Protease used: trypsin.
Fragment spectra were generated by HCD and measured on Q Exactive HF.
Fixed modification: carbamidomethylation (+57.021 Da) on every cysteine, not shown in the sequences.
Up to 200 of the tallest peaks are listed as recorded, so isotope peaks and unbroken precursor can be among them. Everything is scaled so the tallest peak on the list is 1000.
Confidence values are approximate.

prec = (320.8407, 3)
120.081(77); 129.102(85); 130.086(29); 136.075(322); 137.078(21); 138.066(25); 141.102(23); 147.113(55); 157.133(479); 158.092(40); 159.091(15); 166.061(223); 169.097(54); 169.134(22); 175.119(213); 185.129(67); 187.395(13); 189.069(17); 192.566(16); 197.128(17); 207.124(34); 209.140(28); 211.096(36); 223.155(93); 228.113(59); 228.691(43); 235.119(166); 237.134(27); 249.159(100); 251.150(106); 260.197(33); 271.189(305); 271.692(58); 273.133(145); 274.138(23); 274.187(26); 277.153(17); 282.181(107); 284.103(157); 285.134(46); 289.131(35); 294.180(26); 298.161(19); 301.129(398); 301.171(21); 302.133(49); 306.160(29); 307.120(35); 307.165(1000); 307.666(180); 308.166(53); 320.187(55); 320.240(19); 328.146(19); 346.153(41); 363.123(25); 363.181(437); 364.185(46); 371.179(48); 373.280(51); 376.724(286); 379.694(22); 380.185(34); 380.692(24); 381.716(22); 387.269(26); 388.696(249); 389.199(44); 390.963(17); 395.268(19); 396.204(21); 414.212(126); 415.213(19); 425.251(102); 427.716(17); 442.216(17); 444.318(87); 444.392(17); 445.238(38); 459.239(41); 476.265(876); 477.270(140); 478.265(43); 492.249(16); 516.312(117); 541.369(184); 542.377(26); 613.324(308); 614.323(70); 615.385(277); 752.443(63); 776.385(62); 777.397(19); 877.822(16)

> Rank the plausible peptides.
ALYHLGMR [0.99]

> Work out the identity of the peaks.
immonium Y 136.075 | immonium Y M+1 137.078 | a2 157.133 | y1-NH3 158.092 | y1 175.119 | b2 185.129 | internal GM 189.069 | internal HL-CO 223.155 | internal LY-CO 249.159 | internal HL 251.150 | internal YH-CO 273.133 | internal YH-CO M+1 274.138 | internal LY 277.153 | y2-NH3 289.131 | internal YH 301.129 | internal YH M+1 302.133 | y2 306.160 | y5 2+ 307.165 | y5 2+ M+1 307.666 | y5 2+ M+2 308.166 | y3-NH3 346.153 | y3 363.181 | y3 M+1 364.185 | y6-NH3 2+ 380.185 | y6 2+ 388.696 | y6 2+ M+1 389.199 | internal LYH 414.212 | internal LYH M+1 415.213 | y7 2+ 445.238 | y4-NH3 459.239 | y4 476.265 | y4 M+1 477.270 | y5 613.324 | y5 M+1 614.323 | y6 776.385